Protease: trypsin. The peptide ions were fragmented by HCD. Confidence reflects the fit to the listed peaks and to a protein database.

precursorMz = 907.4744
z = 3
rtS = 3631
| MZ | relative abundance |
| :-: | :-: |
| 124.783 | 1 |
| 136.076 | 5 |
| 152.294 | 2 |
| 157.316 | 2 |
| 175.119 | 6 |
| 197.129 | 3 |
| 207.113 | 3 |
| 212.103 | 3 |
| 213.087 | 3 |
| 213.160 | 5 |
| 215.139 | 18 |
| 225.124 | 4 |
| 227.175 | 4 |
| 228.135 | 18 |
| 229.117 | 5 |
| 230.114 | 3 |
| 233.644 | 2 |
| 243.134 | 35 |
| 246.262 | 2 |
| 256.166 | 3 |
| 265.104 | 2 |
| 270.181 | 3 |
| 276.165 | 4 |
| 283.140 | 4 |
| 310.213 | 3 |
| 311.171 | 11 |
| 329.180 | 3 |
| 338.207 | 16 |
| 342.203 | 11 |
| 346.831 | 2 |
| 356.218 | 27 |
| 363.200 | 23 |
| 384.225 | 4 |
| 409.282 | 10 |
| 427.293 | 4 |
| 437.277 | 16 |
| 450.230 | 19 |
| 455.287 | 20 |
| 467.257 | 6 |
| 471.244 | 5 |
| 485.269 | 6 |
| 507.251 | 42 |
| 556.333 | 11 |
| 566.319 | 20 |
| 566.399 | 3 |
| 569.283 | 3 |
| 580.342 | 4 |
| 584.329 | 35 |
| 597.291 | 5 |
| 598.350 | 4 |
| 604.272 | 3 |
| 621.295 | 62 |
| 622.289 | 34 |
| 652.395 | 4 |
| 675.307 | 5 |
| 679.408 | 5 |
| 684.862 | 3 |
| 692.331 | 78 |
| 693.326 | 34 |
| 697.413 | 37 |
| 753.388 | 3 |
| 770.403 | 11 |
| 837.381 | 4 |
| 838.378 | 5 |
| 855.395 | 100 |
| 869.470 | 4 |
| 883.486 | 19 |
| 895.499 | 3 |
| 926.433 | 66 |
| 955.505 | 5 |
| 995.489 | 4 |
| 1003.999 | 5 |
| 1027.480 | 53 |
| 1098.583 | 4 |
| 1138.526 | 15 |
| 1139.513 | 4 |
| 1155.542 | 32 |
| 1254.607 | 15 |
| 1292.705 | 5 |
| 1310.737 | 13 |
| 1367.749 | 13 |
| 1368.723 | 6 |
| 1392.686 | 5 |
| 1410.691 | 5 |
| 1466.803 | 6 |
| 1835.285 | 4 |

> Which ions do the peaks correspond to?
y1 (175.119); y2 (276.165); y3 (363.200); y4 (450.230); y5 (507.251); y6 (621.295); y7 (692.331); y8 (855.395); y9 (926.433); y10 (1027.480); y11 (1155.542); y12 (1254.607); y14 (1410.691); b2 (243.134); b3 (356.218); b4 (455.287); b5 (584.329); b6 (697.413); b13 (1367.749); b14 (1466.803); y6-NH3 (604.272); y7-NH3 (675.307); y8-H2O (837.381); y14-H2O (1392.686); y15-H2O++ (753.388); y20-NH3++ (1003.999); b2-H2O (225.124); b3-H2O (338.207); b4-H2O (437.277); b5-H2O (566.319); b6-H2O (679.408); b12-H2O (1292.705); a2 (215.139); a4 (427.293); a5 (556.333); int. QT-H2O (212.103); int. LV (213.160); int. LL (227.175); int. LN (228.135); int. VE (229.117); int. QT (230.114); int. GVV (256.166); int. IGV (270.181); int. VQT-H2O (311.171); int. VQT (329.180); int. LVE (342.203); int. NIGV (384.225); Imm-Y (136.076)

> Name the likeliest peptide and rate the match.
ELLVEIGESLNIGVVQTAYANGSSTR
Confidence in the match: high, 99%

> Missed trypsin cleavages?
Zero missed sites.